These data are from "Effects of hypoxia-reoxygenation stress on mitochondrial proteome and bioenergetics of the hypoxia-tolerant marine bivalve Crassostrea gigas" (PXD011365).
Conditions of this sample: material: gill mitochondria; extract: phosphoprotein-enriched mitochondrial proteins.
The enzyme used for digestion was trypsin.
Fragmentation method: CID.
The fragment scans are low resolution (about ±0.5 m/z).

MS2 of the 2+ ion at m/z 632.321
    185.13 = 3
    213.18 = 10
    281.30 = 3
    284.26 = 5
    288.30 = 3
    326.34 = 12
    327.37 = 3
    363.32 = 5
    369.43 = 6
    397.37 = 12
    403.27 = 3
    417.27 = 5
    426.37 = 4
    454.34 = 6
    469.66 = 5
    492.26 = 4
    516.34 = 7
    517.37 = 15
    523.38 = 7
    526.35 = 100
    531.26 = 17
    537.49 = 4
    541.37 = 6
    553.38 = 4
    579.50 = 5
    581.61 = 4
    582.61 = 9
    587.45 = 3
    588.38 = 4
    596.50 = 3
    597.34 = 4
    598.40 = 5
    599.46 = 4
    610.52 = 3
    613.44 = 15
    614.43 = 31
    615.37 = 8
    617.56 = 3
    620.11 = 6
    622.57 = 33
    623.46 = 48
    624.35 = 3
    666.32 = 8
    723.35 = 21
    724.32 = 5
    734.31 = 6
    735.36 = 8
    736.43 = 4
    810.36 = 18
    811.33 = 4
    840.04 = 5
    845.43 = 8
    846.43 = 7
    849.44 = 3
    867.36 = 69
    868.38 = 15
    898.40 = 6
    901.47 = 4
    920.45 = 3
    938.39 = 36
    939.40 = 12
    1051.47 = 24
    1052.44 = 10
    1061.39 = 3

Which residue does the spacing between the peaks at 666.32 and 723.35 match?
A gap of 57.03 fits glycine (G), residue mass 57.02.

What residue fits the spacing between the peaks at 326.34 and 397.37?
The spacing comes out at 71.03. That corresponds to alanine (A), residue mass 71.04.

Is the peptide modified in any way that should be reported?
Yes, it carries propionamide on C8.

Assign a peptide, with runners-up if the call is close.
VILAGSGC[Propionamide]ESTR - 0.90

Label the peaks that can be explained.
[(363.32, "y3"), (492.26, "y4"), (666.32, "y5"), (723.35, "y6"), (810.36, "y7"), (867.36, "y8"), (938.39, "y9"), (1051.47, "y10"), (526.35, "y10²⁺"), (213.18, "b2"), (326.34, "b3"), (397.37, "b4"), (454.34, "b5"), (541.37, "b6"), (598.40, "b7"), (901.47, "b9"), (849.44, "y8-H2O"), (920.45, "y9-H2O"), (517.37, "y10-H2O²⁺"), (523.38, "b6-H2O"), (185.13, "a2"), (426.37, "a5"), (623.46, "precursor-H2O²⁺"), (724.32, "y6 iso1"), (811.33, "y7 iso1"), (868.38, "y8 iso1"), (939.40, "y9 iso1"), (1052.44, "y10 iso1")]

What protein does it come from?
4-hydroxy-2-oxoglutarate aldolase, mitochondrial (A0A8W8J396), residues 116 to 127.